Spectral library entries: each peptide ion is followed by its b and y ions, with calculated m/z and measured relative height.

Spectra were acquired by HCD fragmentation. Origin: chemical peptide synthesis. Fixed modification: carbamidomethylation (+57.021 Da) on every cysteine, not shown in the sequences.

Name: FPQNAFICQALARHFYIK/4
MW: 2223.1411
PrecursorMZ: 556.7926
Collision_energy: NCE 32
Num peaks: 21
147.1128 26 y1+
245.1284 4 b2+
260.1969 13 y2+
373.1870 2 b3+
423.2602 8 y3+
467.7665 4 y7++
469.5836 11 y11+++
487.2299 18 b4+
507.2783 3 y12+++
524.3085 18 y8++
558.2671 57 b5+
559.8271 36 y9++
623.8564 43 y10++
693.3525 3 b17+++
703.8717 100 y11++
705.3355 56 b6+
707.3875 10 y5+
760.4138 35 y12++
818.4196 19 b7+
833.9479 4 y13++
869.4665 4 y14++

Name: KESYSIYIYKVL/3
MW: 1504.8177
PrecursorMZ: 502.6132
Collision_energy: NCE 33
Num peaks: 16
132.1019 30 y1+
231.1703 12 y2+
258.1448 20 b2+
298.1397 6 b5++
318.2100 14 y5++
345.1768 24 b3+
359.2653 62 y3+
399.7416 8 y6++
508.2402 18 b4+
522.3286 100 y4+
595.2722 80 b5+
635.4127 34 y5+
708.3563 90 b6+
798.4760 20 y6+
871.4196 26 b7+
984.5037 2 b8+

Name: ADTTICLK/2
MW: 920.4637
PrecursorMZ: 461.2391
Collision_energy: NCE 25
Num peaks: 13
147.1128 19 y1+
187.0713 53 b2+
260.1969 12 y2+
267.1594 1 y4++
288.1190 13 b3+
317.6833 7 y5++
368.2071 22 y6++
389.1667 3 b4+
420.2275 43 y3+
533.3116 80 y4+
634.3593 67 y5+
735.4069 100 y6+
850.4339 23 y7+

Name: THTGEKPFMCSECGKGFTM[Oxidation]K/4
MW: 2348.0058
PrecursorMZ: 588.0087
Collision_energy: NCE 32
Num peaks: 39
147.1128 13 y1+
239.1139 100 b2+
294.1482 5 y2+
340.1616 13 b3+
364.1940 1 y6++
392.7047 2 y7++
395.1959 5 y3+
397.1830 2 b4+
449.7245 3 b8++
472.7201 8 y8++
515.2448 4 b9++
526.2256 10 b5+
565.9048 11 y14+++
580.7574 3 y10++
584.2497 8 b15+++
595.2601 2 b10++
599.2858 20 y5+
608.6031 3 y15+++
638.7761 2 b11++
652.2797 4 b17+++
654.3206 6 b6+
660.7727 14 y11++
670.6245 12 y17+++
703.2974 4 b12++
704.3070 48 y18+++
726.2929 19 y12++
749.9933 2 y19+++
783.3127 2 b13++
784.4022 7 y7+
799.8271 7 y13++
848.3535 27 y14++
898.4418 1 b8+
904.3817 1 b16++
912.4010 2 y15++
944.4329 6 y8+
1005.4330 1 y17++
1073.4755 2 y9+
1160.5074 4 y10+
1320.5381 3 y11+

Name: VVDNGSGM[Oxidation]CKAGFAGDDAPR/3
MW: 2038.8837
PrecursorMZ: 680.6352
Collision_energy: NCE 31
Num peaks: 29
175.1190 6 y1+
199.1441 38 b2+
272.1717 9 y2+
314.1711 10 b3+
343.2088 36 y3+
351.1643 2 y7++
424.6985 1 y8++
428.2140 2 b4+
458.2358 22 y4+
485.2354 2 b5+
552.7753 2 y11++
573.2627 6 y5+
596.7579 3 b12++
630.2842 30 y6+
632.7906 7 y12++
701.3213 31 y7+
706.3083 5 y13++
734.8190 16 y14++
778.3350 12 y15++
806.8458 32 y16++
848.3897 10 y8+
863.8672 30 y17++
905.4112 33 y9+
921.3807 100 y18++
970.9149 14 y19++
976.4483 30 y10+
1104.5432 3 y11+
1192.5085 1 b12+
1264.5739 3 y12+

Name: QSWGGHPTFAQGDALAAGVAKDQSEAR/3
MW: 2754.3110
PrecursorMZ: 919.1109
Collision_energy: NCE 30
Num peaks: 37
175.1190 13 y1+
216.0979 5 b2+
246.1561 26 y2+
417.2092 8 y7++
452.7278 11 y8++
502.2620 11 y9++
530.7727 26 y10++
535.2462 5 b10++
566.2913 24 y11++
590.2892 37 y5+
599.2755 3 b11++
601.8098 21 y12++
653.2791 32 b6+
658.3519 8 y13++
685.2996 18 b13++
693.8704 16 y14++
705.3162 37 y6+
720.8182 29 b14++
777.3602 11 b15++
779.8947 3 y16++
812.8788 11 b16++
833.4112 34 y7+
876.9081 5 b18++
879.4424 11 y18++
904.4483 74 y8+
952.9767 8 y19++
1003.5167 24 y9+
1052.0269 100 y21++
1060.5382 82 y10+
1069.4850 8 b10+
1120.5564 8 y22++
1131.5753 61 y11+
1177.5778 11 y24++
1202.6124 55 y12+
1315.6964 11 y13+
1386.7335 3 y14+
1440.6292 8 b14+

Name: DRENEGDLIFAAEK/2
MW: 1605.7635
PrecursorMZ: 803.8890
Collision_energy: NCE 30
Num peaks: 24
147.1128 26 y1+
272.1353 3 b2+
276.1554 25 y2+
347.1925 44 y3+
408.6596 5 b7++
418.2296 42 y4+
465.2016 17 b8++
521.7437 37 b9++
565.2980 53 y5+
595.2778 25 b10++
630.7964 7 b11++
644.2634 10 b5+
678.3821 10 y6+
701.2849 5 b6+
746.3755 47 y13++
791.4662 12 y7+
816.3118 60 b7+
929.3959 70 b8+
963.5146 10 y9+
1042.4800 100 b9+
1189.5483 51 b10+
1260.5854 46 b11+
1331.6227 15 b12+
1460.6652 19 b13+